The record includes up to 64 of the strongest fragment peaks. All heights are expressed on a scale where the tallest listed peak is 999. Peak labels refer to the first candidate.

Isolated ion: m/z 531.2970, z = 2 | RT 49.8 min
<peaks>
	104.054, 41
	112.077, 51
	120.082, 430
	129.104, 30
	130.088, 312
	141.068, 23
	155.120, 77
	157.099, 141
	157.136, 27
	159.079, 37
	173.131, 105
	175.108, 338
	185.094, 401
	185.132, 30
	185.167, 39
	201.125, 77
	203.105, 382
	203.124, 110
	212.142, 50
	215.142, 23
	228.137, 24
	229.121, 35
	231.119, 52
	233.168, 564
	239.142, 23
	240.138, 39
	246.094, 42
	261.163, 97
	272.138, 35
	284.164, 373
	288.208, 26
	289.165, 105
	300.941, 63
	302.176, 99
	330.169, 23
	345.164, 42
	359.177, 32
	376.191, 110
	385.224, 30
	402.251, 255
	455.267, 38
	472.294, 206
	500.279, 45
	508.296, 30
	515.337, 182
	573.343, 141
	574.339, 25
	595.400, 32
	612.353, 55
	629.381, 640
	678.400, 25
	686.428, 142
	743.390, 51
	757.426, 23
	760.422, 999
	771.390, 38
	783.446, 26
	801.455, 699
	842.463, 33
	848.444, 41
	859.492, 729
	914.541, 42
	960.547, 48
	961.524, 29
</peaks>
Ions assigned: 289.165 (y2 +NR), 402.251 (y3 +L), 515.337 (y4 +L), 629.381 (y5 +N), 760.422 (y6 +M), 859.492 (y7 +V), 960.547 (y8 +T), 203.105 (b2 +TT), 302.176 (b3 +V), 272.138 (y2-NH3), 385.224 (y3-NH3), 612.353 (y5-NH3), 743.390 (y6-NH3), 842.463 (y7-NH3), 185.094 (b2-H2O), 284.164 (b3-H2O), 175.108 (a2), 173.131 (internal TV-CO), 201.125 (internal TV), 203.124 (internal VM-CO), 228.137 (internal NL), 231.119 (internal VM), 246.094 (internal MN), 345.164 (internal VMN), 359.177 (internal MNL), 455.267 (internal NLLN), 104.054 (M immonium)
Top candidate: TTVMNLLNR
Conf.: very strong, 99%
Modified residues: none
Molecular formula: C44H80N14O14S
Calculated monoisotopic mass: 1060.5699 Da
Mass error: +9.0 ppm
Share of listed intensity explained: 58%
Cleavages seen: 7 of 8
Observed mass: 1060.579 Da
Residues whose order the peaks leave open: N8-R9
Probable co-eluting peptide: FIDLTPTVR, charge 2, m/z 531.31; its peaks: 261.163 (b2), 376.191 (b3), 472.294 (y4), 573.343 (y5), 686.428 (y6), 801.455 (y7), 914.541 (y8)

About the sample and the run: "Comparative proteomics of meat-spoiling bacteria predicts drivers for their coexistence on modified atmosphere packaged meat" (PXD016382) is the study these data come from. Sample details: material: bacterial cells; medium: meat simulation medium; time: exponential growth phase. The digestion used trypsin. The peptide ions were fragmented by HCD; the mass spectrometer was Q Exactive HF-X.